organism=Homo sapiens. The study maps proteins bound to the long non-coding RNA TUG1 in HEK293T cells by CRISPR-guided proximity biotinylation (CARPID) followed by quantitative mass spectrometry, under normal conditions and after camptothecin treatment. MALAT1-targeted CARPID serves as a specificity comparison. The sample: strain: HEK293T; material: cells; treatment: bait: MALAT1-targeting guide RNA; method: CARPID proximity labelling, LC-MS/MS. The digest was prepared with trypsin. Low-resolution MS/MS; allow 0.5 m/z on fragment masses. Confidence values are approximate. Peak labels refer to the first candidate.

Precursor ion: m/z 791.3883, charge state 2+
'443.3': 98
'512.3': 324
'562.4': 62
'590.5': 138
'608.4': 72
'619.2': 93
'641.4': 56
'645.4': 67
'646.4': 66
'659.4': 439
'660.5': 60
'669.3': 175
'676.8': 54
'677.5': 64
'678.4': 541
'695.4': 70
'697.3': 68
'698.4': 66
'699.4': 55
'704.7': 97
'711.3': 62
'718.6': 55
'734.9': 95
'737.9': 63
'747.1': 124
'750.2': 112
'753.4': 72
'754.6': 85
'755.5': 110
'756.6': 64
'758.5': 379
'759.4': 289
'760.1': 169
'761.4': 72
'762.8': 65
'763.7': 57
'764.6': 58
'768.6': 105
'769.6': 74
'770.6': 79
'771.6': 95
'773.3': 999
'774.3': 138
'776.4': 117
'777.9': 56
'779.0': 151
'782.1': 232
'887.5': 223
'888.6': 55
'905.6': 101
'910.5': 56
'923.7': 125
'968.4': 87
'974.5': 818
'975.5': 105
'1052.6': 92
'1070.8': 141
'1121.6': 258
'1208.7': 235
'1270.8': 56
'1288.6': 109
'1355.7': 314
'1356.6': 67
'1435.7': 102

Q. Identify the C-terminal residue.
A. K = lysine.

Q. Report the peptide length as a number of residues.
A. Its length is 13 residues.

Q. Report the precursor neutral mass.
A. M = (m/z − 1.00728) × 2 = 1580.762 Da.

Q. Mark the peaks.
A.
  443.3 b4-18
  512.3 y4
  590.5 b5-18
  608.4 b5
  641.4 y5-18
  659.4 y5
  660.5 y5 M+1
  677.5 b6-18
  678.4 y11(2+)
  695.4 b6
  734.9 y12(2+)
  758.5 y6
  887.5 y7
  888.6 y7 M+1
  905.6 b8-18
  923.7 b8
  974.5 y8
  975.5 y8 M+1
  1052.6 b9-18
  1070.8 b9
  1121.6 y9
  1208.7 y10
  1270.8 b11-18
  1288.6 b11
  1355.7 y11
  1356.6 y11 M+1
  1435.7 b12

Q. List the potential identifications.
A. LIFSFSEVM(ox)FAM(ox)K, probability 99%

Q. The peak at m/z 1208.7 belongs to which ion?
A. The ion at m/z 1208.7 is y10, corresponding to the last 10 residues (SFSEVMFAMK), charge 1+.

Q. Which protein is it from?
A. Small subunit processome component 20 homolog (UTP20, O75691), residues 401 to 413.

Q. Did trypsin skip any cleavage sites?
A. None present.